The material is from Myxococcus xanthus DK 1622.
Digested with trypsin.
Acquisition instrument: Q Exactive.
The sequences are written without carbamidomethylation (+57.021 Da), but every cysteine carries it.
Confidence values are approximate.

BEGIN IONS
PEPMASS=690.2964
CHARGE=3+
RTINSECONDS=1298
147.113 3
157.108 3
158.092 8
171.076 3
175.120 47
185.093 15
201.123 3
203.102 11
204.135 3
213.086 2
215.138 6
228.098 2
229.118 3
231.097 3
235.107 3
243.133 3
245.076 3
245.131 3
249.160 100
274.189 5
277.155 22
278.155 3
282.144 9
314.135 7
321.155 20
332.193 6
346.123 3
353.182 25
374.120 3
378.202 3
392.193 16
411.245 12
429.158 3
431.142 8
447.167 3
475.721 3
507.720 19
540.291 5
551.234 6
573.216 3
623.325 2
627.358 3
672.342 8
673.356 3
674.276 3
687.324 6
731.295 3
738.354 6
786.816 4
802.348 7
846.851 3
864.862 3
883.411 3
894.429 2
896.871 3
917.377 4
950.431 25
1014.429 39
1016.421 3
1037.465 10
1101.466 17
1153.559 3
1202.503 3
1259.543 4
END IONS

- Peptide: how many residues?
  Peptide length = 18 residues.

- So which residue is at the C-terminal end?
  R, arginine.

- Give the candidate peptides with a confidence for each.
  YITTEDSGTSPDDM(+15.99)EHVR, probability 0.99

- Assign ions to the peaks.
  157.108 y(1)-H2O; 158.092 y(1)-NH3; 175.120 y(1); 185.093 internal SP; 203.102 internal TT; 213.086 internal PD; 215.138 internal IT; 231.097 internal TE; 245.076 internal ED; 249.160 a(2); 274.189 y(2); 277.155 b(2); 346.123 internal TED; 378.202 b(3); 411.245 y(3); 475.721 y(8)-CH4SO^2; 507.720 y(8)^2; 540.291 y(4); 551.234 y(9)^2; 623.325 y(5)-CH4SO; 687.324 y(5); 731.295 y(13)^2; 738.354 y(6)-CH4SO; 786.816 y(14)-H2O^2; 802.348 y(6); 896.871 y(16)^2; 917.377 y(7); 950.431 y(8)-CH4SO; 1014.429 y(8); 1037.465 y(9)-CH4SO; 1101.466 y(9); 1202.503 y(10); 1259.543 y(11)

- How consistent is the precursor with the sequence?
  Theory gives m/z 690.2970; the error is then -0.8 ppm.

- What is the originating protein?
  Glu/Leu/Phe/Val dehydrogenase family protein (MXAN_1074, Q1DDD9), residues 111 to 128.